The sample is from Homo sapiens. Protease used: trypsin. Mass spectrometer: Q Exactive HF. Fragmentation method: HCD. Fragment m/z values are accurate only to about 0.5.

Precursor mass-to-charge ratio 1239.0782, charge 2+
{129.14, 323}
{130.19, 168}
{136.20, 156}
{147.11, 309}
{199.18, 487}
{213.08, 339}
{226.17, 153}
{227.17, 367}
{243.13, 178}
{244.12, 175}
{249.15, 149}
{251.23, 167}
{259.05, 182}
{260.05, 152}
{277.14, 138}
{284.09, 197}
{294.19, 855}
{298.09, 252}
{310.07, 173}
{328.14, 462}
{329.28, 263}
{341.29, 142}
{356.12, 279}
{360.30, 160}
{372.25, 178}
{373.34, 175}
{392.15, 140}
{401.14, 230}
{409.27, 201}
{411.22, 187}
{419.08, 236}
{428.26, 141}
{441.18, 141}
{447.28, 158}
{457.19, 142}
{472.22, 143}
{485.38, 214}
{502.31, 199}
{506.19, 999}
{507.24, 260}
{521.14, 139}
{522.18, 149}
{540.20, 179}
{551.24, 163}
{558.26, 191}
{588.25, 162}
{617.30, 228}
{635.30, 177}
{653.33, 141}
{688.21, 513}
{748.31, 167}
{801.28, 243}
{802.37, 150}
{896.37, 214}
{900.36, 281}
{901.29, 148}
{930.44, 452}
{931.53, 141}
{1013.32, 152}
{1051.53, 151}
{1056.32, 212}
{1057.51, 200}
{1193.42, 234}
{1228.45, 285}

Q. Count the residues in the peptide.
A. A total of 21 residues.

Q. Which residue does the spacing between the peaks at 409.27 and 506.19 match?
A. They sit 96.92 apart, and that matches proline (P) (residue mass 97.05).

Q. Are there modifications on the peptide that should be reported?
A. Yes, namely carbamidomethylation on C5 and carbamidomethylation on C13.

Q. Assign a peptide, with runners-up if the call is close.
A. IIEEC(cam)VSQIVLHC(cam)SGMDPDFK - high

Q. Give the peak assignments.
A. 506.19 y4 | 294.19 y2 | 199.18 a2 | 328.14 a3 | 227.17 b2 | 129.14 y1-H2O | 147.11 y1 | 356.12 b3 | 507.24 y4 13C | 1193.42 y10 | 617.30 a5 | 485.38 b4 | 896.37 y8 | 1056.32 y9 | 409.27 y3 | 457.19 a4 | 392.15 y3-NH3 | 277.14 y2-NH3